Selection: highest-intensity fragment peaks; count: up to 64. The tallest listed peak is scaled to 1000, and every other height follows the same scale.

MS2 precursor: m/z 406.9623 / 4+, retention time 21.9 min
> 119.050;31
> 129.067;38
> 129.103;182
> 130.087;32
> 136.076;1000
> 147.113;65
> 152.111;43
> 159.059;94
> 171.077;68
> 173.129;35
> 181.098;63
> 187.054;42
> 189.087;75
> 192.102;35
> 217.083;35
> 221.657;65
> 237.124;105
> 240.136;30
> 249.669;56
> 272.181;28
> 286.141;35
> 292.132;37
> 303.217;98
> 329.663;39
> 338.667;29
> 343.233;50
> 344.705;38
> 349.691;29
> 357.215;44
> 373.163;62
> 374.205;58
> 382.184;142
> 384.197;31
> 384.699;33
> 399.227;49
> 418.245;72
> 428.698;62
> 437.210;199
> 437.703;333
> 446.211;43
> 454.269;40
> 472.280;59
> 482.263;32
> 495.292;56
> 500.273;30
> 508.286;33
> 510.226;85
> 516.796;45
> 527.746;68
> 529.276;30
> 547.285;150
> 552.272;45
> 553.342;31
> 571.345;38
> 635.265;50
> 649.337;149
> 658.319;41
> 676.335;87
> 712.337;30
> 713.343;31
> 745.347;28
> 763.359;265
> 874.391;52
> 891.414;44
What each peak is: y1 +K at 147.113, y2 +R at 303.217, y2^2 at 152.111, y3 +D at 418.245, y4 +E at 547.285, y5 +E at 676.335, y5^2 at 338.667, y6 +S at 763.359, y6^2 at 382.184, y7 +Q at 891.414, y7^2 at 446.211, y8^2 +Y at 527.746, b3 +VKE at 357.215, b5 +LT at 571.345, y1-18 at 129.103, y1-17 at 130.087, y4-18 at 529.276, y5-18 at 658.319, y5-18^2 at 329.663, y6-18 at 745.347, y7-17 at 874.391, y7-18^2 at 437.210, y7-17^2 at 437.703, b5-18 at 553.342, SE-28 internal at 189.087, SE internal at 217.083, YQ internal at 292.132, KELT internal at 472.280, imm. Y at 136.076
Candidate peptides:
1. VKELTYQSEEDRK: 99%
Modified residues: none
Chemical formula: C69H113N19O26
Monoisotopic mass: 1623.8104 Da
Share of listed intensity explained: 66%
Bond coverage: 9 of 12
Stretches of unproven order: V1-E3, L4-T5

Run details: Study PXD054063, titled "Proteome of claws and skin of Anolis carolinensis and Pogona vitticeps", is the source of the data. Species in the dataset: Anolis carolinensis and Pogona vitticeps. Conditions of this sample: material: back skin. Cleavage enzyme: trypsin. Measured on Orbitrap Exploris 480 (HCD).